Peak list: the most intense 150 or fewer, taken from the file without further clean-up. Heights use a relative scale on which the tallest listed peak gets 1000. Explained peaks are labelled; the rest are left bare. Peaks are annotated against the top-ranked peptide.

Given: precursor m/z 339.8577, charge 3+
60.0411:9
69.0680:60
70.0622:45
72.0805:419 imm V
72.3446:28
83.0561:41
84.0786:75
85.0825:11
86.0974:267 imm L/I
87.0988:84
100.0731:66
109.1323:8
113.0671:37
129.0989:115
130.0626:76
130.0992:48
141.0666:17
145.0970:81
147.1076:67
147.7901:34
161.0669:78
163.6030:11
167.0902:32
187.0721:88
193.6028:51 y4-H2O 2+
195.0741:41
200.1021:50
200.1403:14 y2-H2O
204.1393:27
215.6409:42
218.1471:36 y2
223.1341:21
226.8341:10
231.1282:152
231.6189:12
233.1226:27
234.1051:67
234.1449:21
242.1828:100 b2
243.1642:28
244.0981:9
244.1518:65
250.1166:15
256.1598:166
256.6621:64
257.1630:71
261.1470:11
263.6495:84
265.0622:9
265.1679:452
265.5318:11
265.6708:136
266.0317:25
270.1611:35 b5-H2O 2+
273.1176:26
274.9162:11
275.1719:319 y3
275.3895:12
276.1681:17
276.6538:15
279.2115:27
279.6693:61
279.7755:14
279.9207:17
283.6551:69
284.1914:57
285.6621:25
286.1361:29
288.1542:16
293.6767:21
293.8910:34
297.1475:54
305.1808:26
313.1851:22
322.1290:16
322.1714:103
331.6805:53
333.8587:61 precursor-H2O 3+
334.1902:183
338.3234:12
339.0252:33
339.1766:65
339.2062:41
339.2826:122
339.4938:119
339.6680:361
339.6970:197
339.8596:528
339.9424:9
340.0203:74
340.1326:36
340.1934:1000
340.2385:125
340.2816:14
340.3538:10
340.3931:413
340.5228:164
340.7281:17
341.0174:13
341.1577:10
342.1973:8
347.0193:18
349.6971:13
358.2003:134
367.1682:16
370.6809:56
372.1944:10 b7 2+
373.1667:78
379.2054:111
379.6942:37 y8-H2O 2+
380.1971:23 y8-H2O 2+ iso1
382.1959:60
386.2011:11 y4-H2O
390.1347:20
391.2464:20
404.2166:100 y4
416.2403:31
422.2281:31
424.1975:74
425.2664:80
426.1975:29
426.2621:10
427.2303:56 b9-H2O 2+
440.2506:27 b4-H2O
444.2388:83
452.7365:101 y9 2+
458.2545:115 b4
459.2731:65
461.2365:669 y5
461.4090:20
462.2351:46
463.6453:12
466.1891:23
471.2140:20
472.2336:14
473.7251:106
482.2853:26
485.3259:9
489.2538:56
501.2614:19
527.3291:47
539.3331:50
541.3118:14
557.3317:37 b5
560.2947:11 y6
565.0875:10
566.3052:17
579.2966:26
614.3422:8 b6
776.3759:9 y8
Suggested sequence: LKESVGEGAK - 99%
Modifications: none
Chemical formula: C43H76N12O16
Calculated monoisotopic mass: 1016.5502 Da
Precursor mass error: +1.0 ppm
Share of listed intensity explained: 23%
Backbone bonds with an ion: 7 of 9
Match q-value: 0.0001
Residues whose order the peaks leave open: E3-S4, A9-K10

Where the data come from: Taxonomy: Morus alba. The sample: material: suspension culture cells; extract: total protein, phenol extraction, tryptic digest. Digestion was done with trypsin. MS/MS on 6550 iFunnel Q-TOF LC/MS, fragmentation by CID.